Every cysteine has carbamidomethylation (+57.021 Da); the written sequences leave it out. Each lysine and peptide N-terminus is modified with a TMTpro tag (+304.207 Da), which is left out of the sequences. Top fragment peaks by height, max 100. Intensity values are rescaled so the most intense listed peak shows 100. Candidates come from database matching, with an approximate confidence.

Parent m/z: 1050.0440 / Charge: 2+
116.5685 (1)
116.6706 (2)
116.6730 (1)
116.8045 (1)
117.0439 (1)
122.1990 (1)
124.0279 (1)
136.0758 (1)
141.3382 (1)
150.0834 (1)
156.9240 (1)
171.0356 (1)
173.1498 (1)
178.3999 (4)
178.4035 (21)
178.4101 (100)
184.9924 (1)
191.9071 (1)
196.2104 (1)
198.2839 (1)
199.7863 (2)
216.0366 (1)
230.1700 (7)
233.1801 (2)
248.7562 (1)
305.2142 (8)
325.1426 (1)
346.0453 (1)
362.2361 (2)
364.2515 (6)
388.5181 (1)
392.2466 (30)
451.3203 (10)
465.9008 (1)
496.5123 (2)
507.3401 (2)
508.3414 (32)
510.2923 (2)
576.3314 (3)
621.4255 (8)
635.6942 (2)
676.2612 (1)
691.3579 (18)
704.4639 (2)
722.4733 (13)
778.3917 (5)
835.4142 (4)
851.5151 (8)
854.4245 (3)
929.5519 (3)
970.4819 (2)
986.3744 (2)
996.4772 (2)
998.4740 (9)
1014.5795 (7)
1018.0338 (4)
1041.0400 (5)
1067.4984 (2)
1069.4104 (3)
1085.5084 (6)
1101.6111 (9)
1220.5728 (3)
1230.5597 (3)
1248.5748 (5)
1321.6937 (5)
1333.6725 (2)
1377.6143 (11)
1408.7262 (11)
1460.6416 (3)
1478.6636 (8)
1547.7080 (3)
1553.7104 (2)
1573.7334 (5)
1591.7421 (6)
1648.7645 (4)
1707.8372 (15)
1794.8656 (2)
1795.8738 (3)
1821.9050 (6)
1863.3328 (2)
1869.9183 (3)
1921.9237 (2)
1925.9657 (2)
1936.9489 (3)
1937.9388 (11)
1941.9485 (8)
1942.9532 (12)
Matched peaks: 451.3203 = y1 +K | 508.3414 = y2 +G | 621.4255 = y3 +I | 722.4733 = y4 +T | 851.5151 = y5 +E | 1014.5795 = y6 +Y | 1101.6111 = y7 +S | 1321.6937 = y9 +GY | 1408.7262 = y10 +S | 1707.8372 = y13 +PSD | 854.4245 = y13²⁺ | 392.2466 = b1 +S | 576.3314 = b3 +PS | 691.3579 = b4 +D | 778.3917 = b5 +S | 835.4142 = b6 +G | 998.4740 = b7 +Y | 1085.5084 = b8 +S | 1248.5748 = b9 +Y | 1377.6143 = b10 +E | 1478.6636 = b11 +T | 1591.7421 = b12 +I | 1648.7645 = b13 +G | 704.4639 = y4-H2O | 1067.4984 = b8-H2O | 1230.5597 = b9-H2O | 1460.6416 = b11-H2O | 1573.7334 = b12-H2O | 364.2515 = a1 | 970.4819 = a7 | 1220.5728 = a9 | 1041.0400 = precursor-H2O²⁺ | 136.0758 = immonium Y | 305.2142 = tag ion
Candidates, best first:
1) SPSDSGYSYETIGK [99%]
Mods: only the fixed ones; Molecular formula: C80[13C]14H145N17[15N]4O32; Precursor mass error: +0.9 ppm; Share of listed intensity explained: 52%; Backbone bonds with an ion: 12 of 13; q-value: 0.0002; From protein: Microtubule-associated protein 1B (MAP1B, P46821); Measured neutral mass: 2098.073 Da

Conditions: Sample species: Homo sapiens. The sample: strain: HCT116; material: cell lysate; extract: soluble fraction after 48-58 °C heat gradient; multiplexed treatments: water control, O-acetyl-ADP-ribose, ADP-ribose, nicotinamide, NAD, AMP (1 mM each). Proteins were subjected to digestion with trypsin. Instrument = Orbitrap Fusion Lumos; fragmentation = HCD.